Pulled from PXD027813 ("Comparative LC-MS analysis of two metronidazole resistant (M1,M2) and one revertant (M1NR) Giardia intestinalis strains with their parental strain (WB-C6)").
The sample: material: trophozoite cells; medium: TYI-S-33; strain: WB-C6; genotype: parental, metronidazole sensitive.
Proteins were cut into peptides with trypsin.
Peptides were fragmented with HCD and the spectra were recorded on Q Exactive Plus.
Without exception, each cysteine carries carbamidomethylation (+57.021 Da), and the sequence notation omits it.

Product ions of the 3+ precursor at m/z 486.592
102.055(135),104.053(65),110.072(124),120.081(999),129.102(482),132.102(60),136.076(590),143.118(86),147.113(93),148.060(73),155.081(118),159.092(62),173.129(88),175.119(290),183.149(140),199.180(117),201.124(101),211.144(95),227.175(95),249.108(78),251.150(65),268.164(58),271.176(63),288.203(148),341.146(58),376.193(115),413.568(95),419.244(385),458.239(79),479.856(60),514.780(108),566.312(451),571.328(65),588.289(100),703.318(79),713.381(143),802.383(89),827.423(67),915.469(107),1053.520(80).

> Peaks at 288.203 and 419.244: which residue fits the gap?
The difference is 131.041, which corresponds to methionine (M), residue mass 131.040.

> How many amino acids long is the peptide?
Number of residues: 11.

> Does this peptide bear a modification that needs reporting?
Negative.

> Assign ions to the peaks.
{"175.119": "y1", "288.203": "y2", "419.244": "y3", "566.312": "y4", "713.381": "y5", "827.423": "y6", "1053.520": "y8", "271.176": "y2-NH3", "341.146": "int. PEN", "102.055": "imm E", "104.053": "imm M", "120.081": "imm F", "136.076": "imm Y"}

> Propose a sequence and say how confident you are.
IKYPENFFMLR
Match confidence: 99%
Likely also present: YGPLLLVDHFER, charge 3, m/z 486.93; its peaks: y4 588.289, y5 703.318, y6 802.383, y7 915.469